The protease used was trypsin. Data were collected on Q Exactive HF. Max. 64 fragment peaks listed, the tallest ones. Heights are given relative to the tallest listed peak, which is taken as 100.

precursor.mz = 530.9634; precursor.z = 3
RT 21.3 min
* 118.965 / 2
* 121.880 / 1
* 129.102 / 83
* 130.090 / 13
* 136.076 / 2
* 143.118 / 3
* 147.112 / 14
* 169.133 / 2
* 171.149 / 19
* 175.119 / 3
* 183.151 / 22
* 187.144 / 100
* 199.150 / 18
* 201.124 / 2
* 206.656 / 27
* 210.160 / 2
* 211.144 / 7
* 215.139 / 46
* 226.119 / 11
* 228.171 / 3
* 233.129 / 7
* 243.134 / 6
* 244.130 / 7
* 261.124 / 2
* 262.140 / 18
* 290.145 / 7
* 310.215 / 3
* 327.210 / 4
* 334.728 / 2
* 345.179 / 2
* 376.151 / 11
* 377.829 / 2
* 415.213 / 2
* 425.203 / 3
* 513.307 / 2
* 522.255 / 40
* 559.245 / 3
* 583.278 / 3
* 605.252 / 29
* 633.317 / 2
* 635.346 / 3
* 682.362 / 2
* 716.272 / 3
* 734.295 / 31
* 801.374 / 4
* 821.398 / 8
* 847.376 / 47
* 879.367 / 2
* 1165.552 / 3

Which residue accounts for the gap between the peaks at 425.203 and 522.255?
The residue mass of proline (P) is 97.053, which matches the gap of 97.052.

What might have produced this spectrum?
- KVVVTDKGEIPYDK: 99%

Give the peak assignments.
y1-H2O at 129.102, y4 at 522.255, y2 at 262.140, y1 at 147.112, y7 at 821.398, b2-NH3 at 211.144, y2-H2O at 244.130, y5 at 635.346, y3 at 425.203, b2 at 228.171, b3-NH3 at 310.215, immonium Y at 136.076, y12^2+ at 682.362, b2-H2O at 210.160

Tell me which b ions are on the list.
b2.

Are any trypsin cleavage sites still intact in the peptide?
The number of missed sites is 2: after K1 and K7.

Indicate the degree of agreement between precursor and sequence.
Against the calculated m/z of 530.9628, the error is +1.2 ppm.